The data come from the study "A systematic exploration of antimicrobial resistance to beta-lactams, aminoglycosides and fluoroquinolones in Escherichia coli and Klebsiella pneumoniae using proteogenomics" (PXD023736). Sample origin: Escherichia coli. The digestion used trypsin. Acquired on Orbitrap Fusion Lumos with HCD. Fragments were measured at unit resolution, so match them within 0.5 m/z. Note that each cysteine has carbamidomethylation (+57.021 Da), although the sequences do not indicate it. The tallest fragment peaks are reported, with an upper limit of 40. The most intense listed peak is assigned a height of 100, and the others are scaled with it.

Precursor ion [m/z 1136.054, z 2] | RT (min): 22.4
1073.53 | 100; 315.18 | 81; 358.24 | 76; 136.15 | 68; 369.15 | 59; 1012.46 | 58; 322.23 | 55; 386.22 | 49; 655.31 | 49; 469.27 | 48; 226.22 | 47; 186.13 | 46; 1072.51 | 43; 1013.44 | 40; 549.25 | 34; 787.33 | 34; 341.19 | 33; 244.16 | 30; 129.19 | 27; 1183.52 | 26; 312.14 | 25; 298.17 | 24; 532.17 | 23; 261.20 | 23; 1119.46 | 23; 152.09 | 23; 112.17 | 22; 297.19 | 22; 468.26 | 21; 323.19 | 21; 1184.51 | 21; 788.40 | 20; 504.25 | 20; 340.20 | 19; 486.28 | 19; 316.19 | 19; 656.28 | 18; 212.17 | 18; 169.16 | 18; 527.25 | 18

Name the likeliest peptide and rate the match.
ANEAYLQGQLGNPKGEDQPNK - confident

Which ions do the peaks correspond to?
129.19 -> y1-H2O, 136.15 -> imm(Y), 169.16 -> b2-NH3, 186.13 -> b2, 244.16 -> y2-NH3, 261.20 -> y2, 297.19 -> b3-H2O, 298.17 -> b3-NH3, 315.18 -> b3, 340.20 -> y3-H2O, 341.19 -> y3-NH3, 358.24 -> y3, 369.15 -> b4-NH3, 386.22 -> b4, 468.26 -> y4-H2O, 469.27 -> y4-NH3, 486.28 -> y4, 532.17 -> b5-NH3, 549.25 -> b5, 787.33 -> y7, 788.40 -> y7 13C, 1012.46 -> y9, 1013.44 -> y9 13C, 1183.52 -> y11, 1184.51 -> y11 13C

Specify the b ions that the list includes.
b2, b3, b4 and b5.